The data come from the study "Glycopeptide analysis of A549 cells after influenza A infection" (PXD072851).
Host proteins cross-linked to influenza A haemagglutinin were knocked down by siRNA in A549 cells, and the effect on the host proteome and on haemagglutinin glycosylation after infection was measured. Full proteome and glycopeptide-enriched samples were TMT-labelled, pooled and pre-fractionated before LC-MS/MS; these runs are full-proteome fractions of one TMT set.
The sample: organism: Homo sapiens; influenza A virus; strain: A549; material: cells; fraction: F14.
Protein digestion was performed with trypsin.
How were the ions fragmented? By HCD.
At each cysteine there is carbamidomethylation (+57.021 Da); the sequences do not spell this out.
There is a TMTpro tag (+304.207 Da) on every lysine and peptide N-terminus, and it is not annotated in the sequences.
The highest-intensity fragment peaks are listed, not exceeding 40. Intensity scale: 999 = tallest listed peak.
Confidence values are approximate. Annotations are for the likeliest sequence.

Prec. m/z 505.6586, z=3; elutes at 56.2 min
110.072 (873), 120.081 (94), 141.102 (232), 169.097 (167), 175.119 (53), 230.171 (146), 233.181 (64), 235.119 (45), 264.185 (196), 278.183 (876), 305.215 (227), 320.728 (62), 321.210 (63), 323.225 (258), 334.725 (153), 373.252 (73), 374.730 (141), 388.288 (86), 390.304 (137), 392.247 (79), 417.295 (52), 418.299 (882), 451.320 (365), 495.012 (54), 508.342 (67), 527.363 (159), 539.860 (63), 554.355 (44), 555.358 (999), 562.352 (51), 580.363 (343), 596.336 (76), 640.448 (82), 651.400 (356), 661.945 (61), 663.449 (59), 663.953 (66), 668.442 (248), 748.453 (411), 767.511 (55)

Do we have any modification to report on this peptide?
None to report.

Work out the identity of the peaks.
110.07  imm H
141.10  int. PA-28
169.10  int. PA
278.18  b2^2+
305.22  tag ion
334.73  b3^2+
374.73  y4^2+
390.30  a1
418.30  b1
451.32  y1
527.36  a2
555.36  b2
562.35  y2-18
580.36  y2
640.45  a3
651.40  y3
668.44  b3
748.45  y4
767.51  b4

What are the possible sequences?
LHLVPAEK
Assignment confidence: 0.99

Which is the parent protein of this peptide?
MAX gene-associated protein (MGA, Q8IWI9, Homo sapiens), residues 204 to 211.

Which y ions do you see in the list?
y1, y2, y3 and y4.